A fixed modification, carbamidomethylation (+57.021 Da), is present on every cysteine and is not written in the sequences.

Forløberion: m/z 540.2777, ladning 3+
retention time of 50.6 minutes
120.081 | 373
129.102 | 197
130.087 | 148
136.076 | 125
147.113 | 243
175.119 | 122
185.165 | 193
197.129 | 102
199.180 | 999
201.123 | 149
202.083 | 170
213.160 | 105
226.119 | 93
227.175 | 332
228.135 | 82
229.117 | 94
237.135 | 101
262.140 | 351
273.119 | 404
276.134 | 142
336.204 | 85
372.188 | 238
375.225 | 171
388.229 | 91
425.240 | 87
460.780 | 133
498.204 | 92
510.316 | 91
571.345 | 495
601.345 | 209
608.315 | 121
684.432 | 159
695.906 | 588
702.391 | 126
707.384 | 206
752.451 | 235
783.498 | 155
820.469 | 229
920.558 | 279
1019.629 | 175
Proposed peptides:
1. LDENFLNATNVNVR - probable
PTMs: none | Share of listed intensity explained: 14% | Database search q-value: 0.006 | Protein: Fatty acyl-CoA reductase (PSYICH_LOCUS10448, A0A9P0D440) | Protein positions: 122-135 | Protein's organism: Psylliodes chrysocephalus | Order taken from the database: L1-D2, E3-A8, N10-V11, N12-V13
Labelled peaks:
120.081 | 373 imm(F)
129.102 | 197 n/a
130.087 | 148 n/a
136.076 | 125 n/a
147.113 | 243 n/a
175.119 | 122 y1
185.165 | 193 n/a
197.129 | 102 n/a
199.180 | 999 n/a
201.123 | 149 a2
202.083 | 170 n/a
213.160 | 105 n/a
226.119 | 93 n/a
227.175 | 332 n/a
228.135 | 82 n/a
229.117 | 94 b2
237.135 | 101 n/a
262.140 | 351 n/a
273.119 | 404 n/a
276.134 | 142 n/a
336.204 | 85 n/a
372.188 | 238 n/a
375.225 | 171 n/a
388.229 | 91 y3
425.240 | 87 n/a
460.780 | 133 n/a
498.204 | 92 n/a
510.316 | 91 n/a
571.345 | 495 n/a
601.345 | 209 y5
608.315 | 121 n/a
684.432 | 159 n/a
695.906 | 588 n/a
702.391 | 126 y6
707.384 | 206 n/a
752.451 | 235 n/a
783.498 | 155 n/a
820.469 | 229 n/a
920.558 | 279 n/a
1019.629 | 175 n/a
Further peaks fit a co-eluting peptide: ILSNAVVHVIPVIDK (3+, m/z 539.66): y1 147.113, b2 227.175, y2 262.140, y3 375.225, y5 571.345, y6 684.432, y7 783.498, y8 920.558, y9 1019.629

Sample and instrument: The sample was sourced from Psylliodes chrysocephalus. Recorded for this sample: material: whole body, adult females (pool of 4). Proteins were subjected to digestion with trypsin. The mass spectrometer used was Q Exactive, with HCD as the fragmentation method.